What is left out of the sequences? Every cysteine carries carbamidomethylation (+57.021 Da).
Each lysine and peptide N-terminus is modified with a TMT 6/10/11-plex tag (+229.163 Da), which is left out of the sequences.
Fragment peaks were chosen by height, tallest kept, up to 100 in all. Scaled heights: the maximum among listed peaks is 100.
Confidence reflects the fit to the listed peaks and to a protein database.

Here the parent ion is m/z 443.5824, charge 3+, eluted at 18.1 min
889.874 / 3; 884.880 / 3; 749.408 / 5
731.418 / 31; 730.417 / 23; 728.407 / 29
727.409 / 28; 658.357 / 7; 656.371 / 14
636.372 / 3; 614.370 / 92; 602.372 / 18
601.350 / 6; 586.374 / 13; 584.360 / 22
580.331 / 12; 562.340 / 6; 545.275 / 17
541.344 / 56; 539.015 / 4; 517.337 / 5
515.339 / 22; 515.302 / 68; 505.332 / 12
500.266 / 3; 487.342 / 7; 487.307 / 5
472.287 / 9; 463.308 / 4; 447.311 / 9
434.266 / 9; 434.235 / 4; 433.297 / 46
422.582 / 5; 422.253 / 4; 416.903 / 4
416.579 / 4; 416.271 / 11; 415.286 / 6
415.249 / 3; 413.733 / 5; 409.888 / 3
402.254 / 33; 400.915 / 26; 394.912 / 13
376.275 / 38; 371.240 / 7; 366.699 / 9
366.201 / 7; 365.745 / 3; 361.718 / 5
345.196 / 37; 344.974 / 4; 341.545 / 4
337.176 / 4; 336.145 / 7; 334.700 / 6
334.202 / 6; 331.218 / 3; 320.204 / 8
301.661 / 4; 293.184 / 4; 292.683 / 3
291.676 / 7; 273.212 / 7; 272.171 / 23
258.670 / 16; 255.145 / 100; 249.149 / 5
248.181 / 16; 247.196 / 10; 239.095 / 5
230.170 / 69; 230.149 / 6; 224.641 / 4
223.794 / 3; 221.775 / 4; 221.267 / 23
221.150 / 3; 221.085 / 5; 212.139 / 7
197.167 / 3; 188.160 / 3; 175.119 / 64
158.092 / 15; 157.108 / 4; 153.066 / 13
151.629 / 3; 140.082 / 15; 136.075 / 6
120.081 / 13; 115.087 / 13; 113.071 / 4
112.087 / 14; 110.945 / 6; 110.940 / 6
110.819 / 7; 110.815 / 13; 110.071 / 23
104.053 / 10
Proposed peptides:
* TALSM(ox)M(ox)GK	0.99
Modified residues: oxidation on M5 and oxidation on M6
Calculated mass: 1327.7245 Da
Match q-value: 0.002
Taxon: Oceanidesulfovibrio marinus
Matched peaks: immonium M 104.053, whole tag 230.170, b1 331.218, y1 376.275, b2 402.254, y2-H2O 415.286, y2-NH3 416.271, y2 433.297, a3 487.342, b3 515.339, y3 580.331, b4-H2O 584.360, b4 602.372, b5 749.408

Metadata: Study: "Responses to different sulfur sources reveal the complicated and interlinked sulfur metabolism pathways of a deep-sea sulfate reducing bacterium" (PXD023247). The sample material stems from Oceanidesulfovibrio marinus. The sample: run type: fraction series; strain: CS1; material: cells. The enzyme used for digestion was trypsin. Instrument: Q Exactive Plus, HCD.